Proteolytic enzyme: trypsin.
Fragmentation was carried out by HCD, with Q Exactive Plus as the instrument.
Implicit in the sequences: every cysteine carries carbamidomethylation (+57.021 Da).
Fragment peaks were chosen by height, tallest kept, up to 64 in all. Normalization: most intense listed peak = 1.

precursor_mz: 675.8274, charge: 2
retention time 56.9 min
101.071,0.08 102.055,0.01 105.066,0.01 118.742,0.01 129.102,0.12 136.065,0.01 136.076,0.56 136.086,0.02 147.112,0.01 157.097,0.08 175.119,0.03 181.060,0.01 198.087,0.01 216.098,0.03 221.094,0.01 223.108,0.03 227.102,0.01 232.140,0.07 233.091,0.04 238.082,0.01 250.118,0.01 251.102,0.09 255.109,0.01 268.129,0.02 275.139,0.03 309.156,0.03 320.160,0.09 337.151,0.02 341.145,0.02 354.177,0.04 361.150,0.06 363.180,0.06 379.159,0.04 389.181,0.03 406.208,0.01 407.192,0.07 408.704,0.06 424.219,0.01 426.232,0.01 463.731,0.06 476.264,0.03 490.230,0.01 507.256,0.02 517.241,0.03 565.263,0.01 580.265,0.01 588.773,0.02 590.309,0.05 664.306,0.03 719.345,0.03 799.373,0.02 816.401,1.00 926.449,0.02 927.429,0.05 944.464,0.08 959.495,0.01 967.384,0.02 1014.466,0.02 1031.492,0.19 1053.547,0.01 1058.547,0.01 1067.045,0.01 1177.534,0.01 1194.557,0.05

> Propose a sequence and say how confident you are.
GVYSQPENIMGR (prob. 99%)

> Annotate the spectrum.
175.12  y1
232.14  y2
363.18  y3
476.26  y4
590.31  y5
719.35  y6
816.40  y7
408.70  y7 2+
944.46  y8
1031.49  y9
1194.56  y10
157.10  b2
320.16  b3
407.19  b4
799.37  y7-NH3
926.45  y8-H2O
927.43  y8-NH3
463.73  y8-H2O 2+
1014.47  y9-NH3
1177.53  y10-NH3
588.77  y10-H2O 2+
389.18  b4-H2O
517.24  b5-H2O
129.10  a2
198.09  SQ-H2O internal
216.10  SQ internal
223.11  YS-CO internal
227.10  PE internal
233.09  YS-H2O internal
251.10  YS internal
341.15  PEN internal
361.15  YSQ-H2O internal
379.16  YSQ internal
101.07  imm Q
102.06  imm E
136.08  imm Y

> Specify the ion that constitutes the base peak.
Ion: y7. m/z: 816.401. Corresponds to the last 7 residues (PENIMGR), charge 1+.

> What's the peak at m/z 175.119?
The peak at m/z 175.119 is y1: the last residue (R), charge 1+.

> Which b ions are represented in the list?
b2, b3 and b4.